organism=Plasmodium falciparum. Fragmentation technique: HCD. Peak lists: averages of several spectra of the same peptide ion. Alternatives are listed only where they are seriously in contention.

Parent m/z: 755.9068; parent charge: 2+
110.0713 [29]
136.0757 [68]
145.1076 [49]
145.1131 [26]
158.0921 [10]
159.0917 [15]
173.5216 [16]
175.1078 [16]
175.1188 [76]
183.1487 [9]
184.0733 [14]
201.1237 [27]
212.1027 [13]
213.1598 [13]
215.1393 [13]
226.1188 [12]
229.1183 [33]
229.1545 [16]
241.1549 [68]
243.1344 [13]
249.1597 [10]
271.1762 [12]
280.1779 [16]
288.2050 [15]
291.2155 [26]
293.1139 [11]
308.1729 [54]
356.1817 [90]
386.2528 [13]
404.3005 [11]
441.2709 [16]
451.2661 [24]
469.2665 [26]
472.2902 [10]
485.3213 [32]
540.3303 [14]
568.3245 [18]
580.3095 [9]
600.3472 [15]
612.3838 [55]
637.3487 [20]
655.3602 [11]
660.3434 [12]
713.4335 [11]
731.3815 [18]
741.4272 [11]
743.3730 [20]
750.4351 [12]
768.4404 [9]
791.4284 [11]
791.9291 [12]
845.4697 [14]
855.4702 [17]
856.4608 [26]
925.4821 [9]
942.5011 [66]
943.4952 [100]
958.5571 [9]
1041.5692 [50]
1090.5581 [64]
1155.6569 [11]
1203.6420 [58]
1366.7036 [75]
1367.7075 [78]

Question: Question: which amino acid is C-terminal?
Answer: Arginine, symbol R.

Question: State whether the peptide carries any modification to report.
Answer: Yes, the peptide has an iTRAQ 4-plex tag on the N-terminus.

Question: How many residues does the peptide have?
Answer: 10 amino acid residues.

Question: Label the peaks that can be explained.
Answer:
- 136.08: Imm-Y
- 145.11: intact tag
- 158.09: y1-NH3
- 175.12: y1
- 271.18: y2-NH3
- 280.18: a1
- 288.21: y2
- 308.17: b1
- 451.27: y3
- 540.33: a3
- 568.32: b3
- 580.31: y4
- 637.35: b4-H2O
- 655.36: b4
- 743.37: y5
- 750.44: b5-H2O
- 768.44: b5
- 856.46: y6
- 925.48: y7-H2O
- 943.50: y7
- 1090.56: y8
- 1203.64: y9

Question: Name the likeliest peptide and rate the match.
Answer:
- (+144.10)-YLFSLYEYIR (very strong)

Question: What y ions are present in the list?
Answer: y1, y2, y3, y4, y5, y6, y7, y8 and y9.

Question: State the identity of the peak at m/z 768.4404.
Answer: That's b5 at m/z 768.4404, in other words the first 5 residues (YLFSL), charge 1+.